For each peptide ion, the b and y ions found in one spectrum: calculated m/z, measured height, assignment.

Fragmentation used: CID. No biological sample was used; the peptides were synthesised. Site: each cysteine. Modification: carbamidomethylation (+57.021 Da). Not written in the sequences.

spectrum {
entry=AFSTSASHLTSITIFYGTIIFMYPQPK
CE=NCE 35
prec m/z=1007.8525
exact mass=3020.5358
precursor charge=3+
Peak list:
* 306.145, 86 (b3)
* 372.224, 309 (y3)
* 382.194, 19 (y6^2)
* 395.180, 24 (b8^2)
* 469.277, 5718 (y4)
* 494.225, 104 (b5)
* 502.246, 101 (b10^2)
* 512.270, 121 (y8^2)
* 545.762, 205 (b11^2)
* 565.262, 260 (b6)
* 568.812, 125 (y9^2)
* 602.304, 73 (b12^2)
* 619.336, 246 (y10^2)
* 632.340, 8696 (y5)
* 652.294, 382 (b7)
* 652.828, 382 (b13^2)
* 729.378, 252 (y12^2)
* 763.381, 3994 (y6)
* 782.904, 1586 (b15^2)
* 859.455, 311 (y14^2)
* 864.436, 1609 (b16^2)
* 902.437, 814 (b9)
* 910.449, 7832 (y7)
* 943.470, 1584 (b18^2)
* 1000.012, 325 (b19^2)
* 1023.533, 10000 (y8)
* 1056.554, 3416 (b20^2)
* 1060.560, 224 (y18^2)
* 1090.516, 490 (b11)
* 1130.088, 4712 (b21^2)
* 1136.617, 3271 (y9)
* 1185.632, 1641 (y20^2)
* 1195.609, 4678 (b22^2)
* 1203.600, 3577 (b12)
* 1237.665, 1254 (y10)
* 1264.667, 223 (y22^2)
* 1277.140, 2336 (b23^2)
* 1294.686, 2754 (y11)
* 1304.648, 1174 (b13)
* 1308.182, 337 (y23^2)
* 1358.706, 379 (y24^2)
* 1389.696, 9790 (b25^2)
* 1417.732, 2058 (b14)
* 1438.222, 532 (b26^2)
* 1457.750, 557 (y12)
* 1475.757, 84 (y26^2)
* 1564.801, 1062 (b15)
* 1604.818, 637 (y13)
* 1727.864, 571 (b16)
* 1784.885, 65 (b17)
* 1818.950, 28 (y15)
* 1999.017, 49 (b19)
}

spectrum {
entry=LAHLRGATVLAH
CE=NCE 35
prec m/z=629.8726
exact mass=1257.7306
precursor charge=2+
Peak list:
* 185.128, 10 (b2)
* 227.114, 862 (y2)
* 306.179, 8 (y6^2)
* 322.187, 257 (b3)
* 340.198, 782 (y3)
* 360.219, 32 (b7^2)
* 410.743, 349 (b8^2)
* 435.271, 102 (b4)
* 439.266, 344 (y4)
* 460.277, 1566 (b9^2)
* 469.283, 89 (y9^2)
* 516.819, 2148 (b10^2)
* 537.812, 986 (y10^2)
* 540.314, 472 (y5)
* 552.338, 2922 (b11^2)
* 573.331, 427 (y11^2)
* 591.373, 436 (b5)
* 611.351, 557 (y6)
* 648.394, 35 (b6)
* 668.373, 311 (y7)
* 719.431, 425 (b7)
* 820.479, 327 (b8)
* 824.474, 274 (y8)
* 919.547, 2421 (b9)
* 937.558, 306 (y9)
* 1032.631, 3535 (b10)
* 1074.617, 64 (y10)
* 1103.668, 10000 (b11)
* 1145.654, 7 (y11)
}

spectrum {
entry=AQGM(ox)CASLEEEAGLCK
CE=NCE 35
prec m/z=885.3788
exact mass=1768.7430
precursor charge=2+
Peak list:
* 257.124, 144 (b3)
* 307.143, 1997 (y2)
* 404.160, 863 (b4)
* 420.228, 541 (y3)
* 468.211, 15 (y8^2)
* 477.249, 3125 (y4)
* 548.286, 3254 (y5)
* 564.190, 497 (b5)
* 568.269, 46 (y10^2)
* 635.228, 1210 (b6)
* 677.329, 2998 (y6)
* 683.802, 836 (y12^2)
* 722.260, 684 (b7)
* 757.320, 1171 (y13^2)
* 785.831, 4160 (y14^2)
* 806.371, 4531 (y7)
* 835.344, 2145 (b8)
* 849.860, 1230 (y15^2)
* 935.414, 7036 (y8)
* 964.386, 1270 (b9)
* 1048.498, 4751 (y9)
* 1093.429, 1257 (b10)
* 1135.530, 10000 (y10)
* 1206.567, 4146 (y11)
* 1222.471, 1484 (b11)
* 1293.509, 1663 (b12)
* 1350.530, 680 (b13)
* 1366.598, 4016 (y12)
* 1463.614, 1835 (b14)
* 1513.633, 541 (y13)
* 1570.655, 3059 (y14)
* 1623.645, 571 (b15)
}

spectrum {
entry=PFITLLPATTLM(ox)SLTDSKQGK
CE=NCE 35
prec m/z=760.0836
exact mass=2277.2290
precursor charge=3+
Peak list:
* 230.648, 17 (y4^2)
* 245.128, 1235 (b2)
* 274.164, 27 (y5^2)
* 332.193, 108 (y3)
* 358.213, 970 (b3)
* 382.201, 29 (y7^2)
* 459.260, 606 (b4)
* 460.288, 176 (y4)
* 482.259, 106 (y9^2)
* 547.320, 379 (y5)
* 572.344, 1334 (b5)
* 612.319, 225 (y11^2)
* 662.347, 317 (y6)
* 662.842, 156 (y12^2)
* 685.428, 2544 (b6)
* 713.366, 213 (y13^2)
* 748.885, 289 (y14^2)
* 763.394, 78 (y7)
* 782.481, 58 (b7)
* 797.411, 9805 (y15^2)
* 853.953, 4590 (y16^2)
* 876.479, 37 (y8)
* 910.495, 3350 (y17^2)
* 954.566, 141 (b9)
* 961.019, 9502 (y18^2)
* 963.511, 249 (y9)
* 974.029, 131 (b18^2)
* 1017.561, 10000 (y19^2)
* 1038.058, 123 (b19^2)
* 1055.614, 78 (b10)
* 1066.569, 93 (b20^2)
* 1091.095, 1086 (y20^2)
* 1110.546, 216 (y10)
* 1168.698, 35 (b11)
* 1223.630, 52 (y11)
* 1324.678, 73 (y12)
* 1402.765, 5 (b13)
* 1496.762, 6 (y14)
* 1593.815, 204 (y15)
* 1706.899, 21 (y16)
* 1731.924, 6 (b16)
}

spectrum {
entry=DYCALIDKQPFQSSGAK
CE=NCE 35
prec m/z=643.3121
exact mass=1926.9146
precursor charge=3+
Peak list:
* 218.150, 112 (y2)
* 225.121, 150 (y5^2)
* 275.171, 192 (y3)
* 279.098, 956 (b2)
* 289.151, 118 (y6^2)
* 362.203, 278 (y4)
* 362.685, 278 (y7^2)
* 411.211, 9575 (y8^2)
* 439.128, 1926 (b3)
* 449.235, 1031 (y5)
* 475.241, 905 (y9^2)
* 490.231, 1262 (b8^2)
* 510.165, 1693 (b4)
* 539.288, 2179 (y10^2)
* 554.261, 8447 (b9^2)
* 577.294, 3450 (y6)
* 596.801, 6807 (y11^2)
* 602.787, 1010 (b10^2)
* 623.249, 4768 (b5)
* 653.344, 6313 (y12^2)
* 676.321, 1176 (b11^2)
* 709.886, 5342 (y13^2)
* 724.362, 1700 (y7)
* 736.333, 3262 (b6)
* 740.350, 1028 (b12^2)
* 745.404, 7666 (y14^2)
* 783.867, 589 (b13^2)
* 821.415, 10000 (y8)
* 825.419, 9155 (y15^2)
* 827.383, 807 (b14^2)
* 851.360, 2440 (b7)
* 891.412, 1039 (b16^2)
* 906.951, 777 (y16^2)
* 949.474, 634 (y9)
* 979.455, 1172 (b8)
* 1077.569, 51 (y10)
* 1107.514, 3455 (b9)
* 1192.596, 42 (y11)
* 1305.680, 47 (y12)
* 1351.635, 46 (b11)
* 1653.758, 40 (b14)
}

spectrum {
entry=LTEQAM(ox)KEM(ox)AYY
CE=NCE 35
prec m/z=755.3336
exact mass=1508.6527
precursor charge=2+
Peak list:
* 215.139, 35 (b2)
* 344.182, 276 (b3)
* 345.145, 2429 (y2)
* 410.681, 51 (y6^2)
* 416.182, 461 (y3)
* 472.240, 542 (b4)
* 474.229, 81 (b8^2)
* 484.199, 78 (y7^2)
* 519.717, 64 (y8^2)
* 543.277, 820 (b5)
* 547.746, 779 (b9^2)
* 563.217, 406 (y4)
* 583.265, 4421 (b10^2)
* 648.268, 1000 (y10^2)
* 664.797, 10000 (b11^2)
* 690.313, 2502 (b6)
* 692.260, 379 (y5)
* 698.792, 152 (y11^2)
* 818.408, 541 (b7)
* 820.355, 1152 (y6)
* 947.450, 771 (b8)
* 967.390, 984 (y7)
* 1038.427, 764 (y8)
* 1094.486, 1790 (b9)
* 1165.523, 4062 (b10)
* 1166.486, 1678 (y9)
* 1295.528, 119 (y10)
* 1328.586, 192 (b11)
* 1396.576, 4 (y11)
}

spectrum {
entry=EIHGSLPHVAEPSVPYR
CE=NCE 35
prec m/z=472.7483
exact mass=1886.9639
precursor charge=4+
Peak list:
* 175.119, 280 (y1)
* 190.600, 12 (b3^2)
* 218.121, 4138 (y3^2)
* 219.111, 204 (b4^2)
* 243.134, 207 (b2)
* 267.655, 709 (y4^2)
* 291.152, 38 (b8^3)
* 311.171, 123 (y5^2)
* 319.169, 45 (b6^2)
* 324.175, 148 (b9^3)
* 338.182, 862 (y2)
* 359.698, 375 (y6^2)
* 380.193, 144 (b3)
* 385.537, 179 (y10^3)
* 417.888, 143 (y11^3)
* 423.219, 555 (b12^3)
* 435.235, 10000 (y3)
* 436.225, 3384 (b8^2)
* 437.214, 1185 (b4)
* 452.230, 1304 (b13^3)
* 455.582, 2708 (y12^3)
* 484.593, 94 (y13^3)
* 485.253, 1092 (b14^3)
* 485.759, 1092 (b9^2)
* 503.600, 162 (y14^3)
* 509.272, 143 (y9^2)
* 517.604, 188 (b15^3)
* 521.277, 119 (b10^2)
* 524.246, 144 (b5)
* 534.303, 754 (y4)
* 549.286, 255 (y15^3)
* 577.801, 874 (y10^2)
* 585.799, 1174 (b11^2)
* 586.981, 487 (y16^3)
* 621.336, 822 (y5)
* 626.328, 109 (y11^2)
* 634.325, 219 (b12^2)
* 637.330, 385 (b6)
* 677.841, 5376 (b13^2)
* 718.388, 1461 (y6)
* 726.386, 50 (y13^2)
* 727.375, 4719 (b14^2)
* 734.383, 89 (b7)
* 823.426, 14 (y15^2)
* 847.431, 89 (y7)
* 857.433, 27 (b16^2)
* 871.442, 8 (b8)
* 879.968, 9 (y16^2)
* 918.468, 6 (y8)
* 970.510, 8 (b9)
* 1041.548, 9 (b10)
* 1154.595, 6 (y10)
* 1170.590, 21 (b11)
}

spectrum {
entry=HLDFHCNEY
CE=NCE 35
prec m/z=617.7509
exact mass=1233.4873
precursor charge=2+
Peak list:
* 182.081, 61 (y1)
* 251.150, 1234 (b2)
* 257.126, 14 (b4^2)
* 311.124, 82 (y2)
* 325.656, 63 (b5^2)
* 366.177, 608 (b3)
* 405.671, 376 (b6^2)
* 425.167, 147 (y3)
* 435.166, 96 (y6^2)
* 462.693, 1429 (b7^2)
* 513.246, 1686 (b4)
* 527.214, 10000 (b8^2)
* 549.221, 49 (y8^2)
* 585.197, 712 (y4)
* 650.305, 1376 (b5)
* 722.256, 380 (y5)
* 810.335, 694 (b6)
* 869.325, 620 (y6)
* 924.378, 484 (b7)
* 984.352, 1213 (y7)
* 1053.421, 71 (b8)
* 1097.436, 334 (y8)
}

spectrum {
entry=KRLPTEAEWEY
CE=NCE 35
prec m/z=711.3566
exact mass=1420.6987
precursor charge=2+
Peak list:
* 285.203, 277 (b2)
* 311.124, 168 (y2)
* 363.219, 45 (b6^2)
* 398.287, 423 (b3)
* 463.259, 273 (b8^2)
* 495.340, 122 (b4)
* 497.203, 548 (y3)
* 556.298, 1780 (b9^2)
* 596.388, 166 (b5)
* 620.820, 10000 (b10^2)
* 626.246, 117 (y4)
* 647.309, 137 (y10^2)
* 697.283, 169 (y5)
* 725.430, 990 (b6)
* 796.468, 994 (b7)
* 826.325, 46 (y6)
* 925.510, 2776 (b8)
* 927.373, 115 (y7)
* 1024.426, 346 (y8)
* 1111.589, 1454 (b9)
* 1137.510, 267 (y9)
* 1240.632, 196 (b10)
* 1293.611, 236 (y10)
}

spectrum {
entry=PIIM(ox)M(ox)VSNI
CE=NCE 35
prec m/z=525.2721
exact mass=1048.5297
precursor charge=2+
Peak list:
* 211.144, 374 (b2)
* 246.145, 2312 (y2)
* 324.228, 928 (b3)
* 333.177, 5034 (y3)
* 432.245, 1288 (y4)
* 471.264, 1847 (b4)
* 579.281, 488 (y5)
* 618.299, 1861 (b5)
* 717.367, 10000 (b6)
* 726.316, 662 (y6)
* 804.399, 5529 (b7)
* 839.400, 476 (y7)
* 918.442, 9053 (b8)
* 952.484, 37 (y8)
}

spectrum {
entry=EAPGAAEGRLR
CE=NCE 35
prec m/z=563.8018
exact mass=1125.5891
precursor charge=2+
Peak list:
* 175.119, 474 (y1)
* 201.087, 128 (b2)
* 288.203, 316 (y2)
* 298.140, 54 (b3)
* 315.688, 62 (y5^2)
* 351.206, 50 (y6^2)
* 355.161, 217 (b4)
* 386.725, 247 (y7^2)
* 415.236, 203 (y8^2)
* 420.204, 37 (b9^2)
* 426.198, 628 (b5)
* 444.304, 55 (y3)
* 463.762, 10000 (y9^2)
* 497.235, 167 (b6)
* 499.281, 9824 (y10^2)
* 501.326, 1841 (y4)
* 626.278, 398 (b7)
* 630.368, 279 (y5)
* 683.299, 88 (b8)
* 701.405, 430 (y6)
* 772.442, 125 (y7)
* 829.464, 223 (y8)
* 839.401, 248 (b9)
* 926.517, 271 (y9)
* 952.485, 806 (b10)
* 997.554, 31 (y10)
}

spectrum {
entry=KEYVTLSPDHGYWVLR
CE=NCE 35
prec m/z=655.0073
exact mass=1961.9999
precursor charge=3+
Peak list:
* 211.108, 261 (b3^2)
* 258.145, 345 (b2)
* 287.179, 51 (y4^2)
* 288.203, 239 (y2)
* 311.166, 84 (b5^2)
* 387.271, 300 (y3)
* 397.221, 133 (y6^2)
* 411.224, 219 (b7^2)
* 421.208, 227 (b3)
* 459.750, 121 (b8^2)
* 465.751, 2764 (y7^2)
* 517.264, 281 (b9^2)
* 520.277, 846 (b4)
* 523.264, 271 (y8^2)
* 571.791, 2170 (y9^2)
* 573.351, 1168 (y4)
* 585.793, 771 (b10^2)
* 614.304, 1337 (b11^2)
* 615.307, 2625 (y10^2)
* 621.324, 666 (b5)
* 671.849, 329 (y11^2)
* 695.836, 560 (b12^2)
* 722.373, 3389 (y12^2)
* 734.408, 723 (b6)
* 736.414, 826 (y5)
* 771.907, 1158 (y13^2)
* 793.436, 2491 (y6)
* 821.440, 929 (b7)
* 838.409, 690 (b14^2)
* 853.438, 5962 (y14^2)
* 894.951, 372 (b15^2)
* 917.960, 10000 (y15^2)
* 918.493, 10000 (b8)
* 930.494, 883 (y7)
* 1033.520, 806 (b9)
* 1045.521, 172 (y8)
* 1142.574, 950 (y9)
* 1227.600, 17 (b11)
* 1229.606, 400 (y10)
* 1342.690, 42 (y11)
* 1443.738, 107 (y12)
}

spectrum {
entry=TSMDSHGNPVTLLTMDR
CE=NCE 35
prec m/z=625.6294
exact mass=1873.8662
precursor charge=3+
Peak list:
* 175.119, 13 (y1)
* 189.087, 52 (b2)
* 211.097, 22 (y3^2)
* 261.621, 48 (y4^2)
* 290.146, 506 (y2)
* 318.163, 95 (y5^2)
* 320.127, 25 (b3)
* 330.126, 17 (b6^2)
* 358.637, 14 (b7^2)
* 374.705, 127 (y6^2)
* 415.659, 265 (b8^2)
* 421.186, 3706 (y3)
* 425.229, 917 (y7^2)
* 435.154, 144 (b4)
* 464.185, 1754 (b9^2)
* 513.719, 10000 (b10^2)
* 522.186, 9927 (b5)
* 522.234, 9927 (y4)
* 523.289, 3484 (y9^2)
* 564.243, 3430 (b11^2)
* 620.785, 37 (b12^2)
* 635.318, 5059 (y5)
* 677.327, 8013 (b13^2)
* 677.351, 8013 (y12^2)
* 716.267, 188 (b7)
* 727.851, 4724 (b14^2)
* 748.402, 2174 (y6)
* 778.380, 595 (y14^2)
* 830.310, 1997 (b8)
* 843.901, 2156 (y15^2)
* 849.450, 9673 (y7)
* 850.885, 2678 (b16^2)
* 927.362, 44 (b9)
* 948.518, 143 (y8)
* 1026.431, 1414 (b10)
* 1045.571, 241 (y9)
* 1127.479, 351 (b11)
* 1159.614, 24 (y10)
* 1240.563, 250 (b12)
* 1353.647, 7 (b13)
* 1353.694, 7 (y12)
}

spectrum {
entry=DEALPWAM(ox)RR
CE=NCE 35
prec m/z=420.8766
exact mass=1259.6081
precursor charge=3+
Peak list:
* 166.114, 19 (y2^2)
* 175.119, 186 (y1)
* 239.631, 22 (y3^2)
* 245.077, 2803 (b2)
* 275.150, 81 (y4^2)
* 316.114, 950 (b3)
* 331.220, 79 (y2)
* 368.190, 161 (y5^2)
* 416.716, 53 (y6^2)
* 429.198, 236 (b4)
* 473.258, 1836 (y7^2)
* 478.255, 93 (y3)
* 508.777, 10000 (y8^2)
* 543.755, 88 (b9^2)
* 549.293, 66 (y4)
* 712.330, 28 (b6)
* 735.372, 3 (y5)
* 783.367, 18 (b7)
* 930.403, 1 (b8)
* 945.509, 4 (y7)
}